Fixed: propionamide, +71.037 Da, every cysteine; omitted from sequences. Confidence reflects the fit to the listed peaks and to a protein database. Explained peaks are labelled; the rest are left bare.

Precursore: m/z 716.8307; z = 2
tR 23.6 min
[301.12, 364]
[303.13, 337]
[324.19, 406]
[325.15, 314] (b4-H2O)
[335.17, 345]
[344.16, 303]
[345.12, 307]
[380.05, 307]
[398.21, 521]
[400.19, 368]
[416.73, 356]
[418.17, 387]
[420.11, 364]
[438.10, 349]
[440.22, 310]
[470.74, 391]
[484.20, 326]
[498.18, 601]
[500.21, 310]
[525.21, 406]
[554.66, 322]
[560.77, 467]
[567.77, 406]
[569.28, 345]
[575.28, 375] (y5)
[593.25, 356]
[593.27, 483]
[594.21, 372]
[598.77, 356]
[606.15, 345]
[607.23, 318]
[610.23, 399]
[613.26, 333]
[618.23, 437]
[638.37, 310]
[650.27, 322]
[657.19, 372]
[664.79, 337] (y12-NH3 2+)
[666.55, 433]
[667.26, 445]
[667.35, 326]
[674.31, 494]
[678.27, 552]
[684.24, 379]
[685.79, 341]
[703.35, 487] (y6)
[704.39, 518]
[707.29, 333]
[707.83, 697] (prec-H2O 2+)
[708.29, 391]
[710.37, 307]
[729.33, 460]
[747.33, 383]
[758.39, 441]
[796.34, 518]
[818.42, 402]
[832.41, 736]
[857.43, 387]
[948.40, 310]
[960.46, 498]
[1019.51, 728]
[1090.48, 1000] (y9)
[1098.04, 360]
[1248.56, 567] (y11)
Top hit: SPSAMQQQDGLDR
Estimated confidence: fairly confident
PTMs: none
Chemical formula: C56H93N19O23S
Calculated monoisotopic mass: 1431.6412 Da
Error: +3.9 ppm
Matched intensity: 14%
Backbone bonds with an ion: 4 of 12
Protein match: TBC1 domain family member 4 (TBC1D4, O60343)
Protein positions: 787-799
Taxon: Homo sapiens
Measured neutral mass: 1431.647 Da

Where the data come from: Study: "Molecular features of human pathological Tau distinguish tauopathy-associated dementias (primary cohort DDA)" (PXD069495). The origin of the sample is Homo sapiens. Sample conditions: material: cerebral cortex; clinical group: chronic traumatic encephalopathy; extract: sarkosyl-insoluble fraction. Digest: trypsin. What were the spectra measured on? timsTOF Pro.